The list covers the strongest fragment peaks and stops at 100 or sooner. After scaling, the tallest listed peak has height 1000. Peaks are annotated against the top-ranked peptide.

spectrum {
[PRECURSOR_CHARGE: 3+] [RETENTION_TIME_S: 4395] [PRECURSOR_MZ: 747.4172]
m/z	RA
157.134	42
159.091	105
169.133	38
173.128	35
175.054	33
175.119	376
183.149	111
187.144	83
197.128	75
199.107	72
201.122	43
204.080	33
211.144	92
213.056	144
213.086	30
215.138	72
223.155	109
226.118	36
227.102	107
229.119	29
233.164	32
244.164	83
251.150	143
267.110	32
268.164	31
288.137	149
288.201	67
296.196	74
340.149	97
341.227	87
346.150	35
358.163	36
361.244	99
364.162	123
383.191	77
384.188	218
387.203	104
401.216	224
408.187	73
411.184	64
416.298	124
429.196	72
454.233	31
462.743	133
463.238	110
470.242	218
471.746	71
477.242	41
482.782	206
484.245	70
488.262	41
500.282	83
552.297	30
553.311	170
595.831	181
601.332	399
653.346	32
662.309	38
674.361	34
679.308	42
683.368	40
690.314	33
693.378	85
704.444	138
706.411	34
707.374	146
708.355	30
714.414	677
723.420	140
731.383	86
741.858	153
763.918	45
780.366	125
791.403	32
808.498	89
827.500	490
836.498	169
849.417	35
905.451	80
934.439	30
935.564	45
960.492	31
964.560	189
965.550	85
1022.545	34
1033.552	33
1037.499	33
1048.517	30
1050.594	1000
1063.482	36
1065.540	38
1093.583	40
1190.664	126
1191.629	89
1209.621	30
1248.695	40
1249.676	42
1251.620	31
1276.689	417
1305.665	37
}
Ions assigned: 157.134 a2, 169.133 internal VP-CO, 173.128 internal TV-CO, 175.119 y1, 187.144 internal IT-CO, 197.128 internal VP, 199.107 internal PE-CO, 201.122 internal TV, 213.086 internal PD, 215.138 internal IT, 223.155 internal HL-CO, 227.102 internal PE, 229.119 internal DL, 251.150 internal HL, 267.110 internal EH, 341.227 b3, 346.150 internal PEH-H2O, 364.162 internal PEH, 383.191 internal PDLG, 384.188 y3-NH3, 401.216 y3, 477.242 internal PEHL, 482.782 y8++, 500.282 y4, 553.311 b5, 595.831 y10++, 601.332 y5, 653.346 y11++, 707.374 b13++, 714.414 y6, 723.420 b7, 763.918 b14++, 827.500 y7, 836.498 b8, 935.564 b9, 964.560 y8, 1033.552 b19++, 1050.594 b10, 1093.583 y9, 1190.664 y10, 1248.695 a12, 1276.689 b12, 1305.665 y11
Likeliest peptide: ALRPDLGIVDPEHLITVPER (confidence 99%)
Mass error: -1.2 ppm
Matched intensity: 63%
Bonds covered: 14 of 19
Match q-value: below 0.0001
Organism: Dreissena polymorpha
Observed mass: 2239.230 Da
Order not fixed by the main ion series: A1-R3, P4-D5, L6-G7, P18-E19

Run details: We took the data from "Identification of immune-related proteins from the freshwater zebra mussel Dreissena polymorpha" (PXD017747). Origin (species): Dreissena polymorpha. Protein digestion was performed with trypsin. Measurements were performed with Q Exactive HF as the instrument.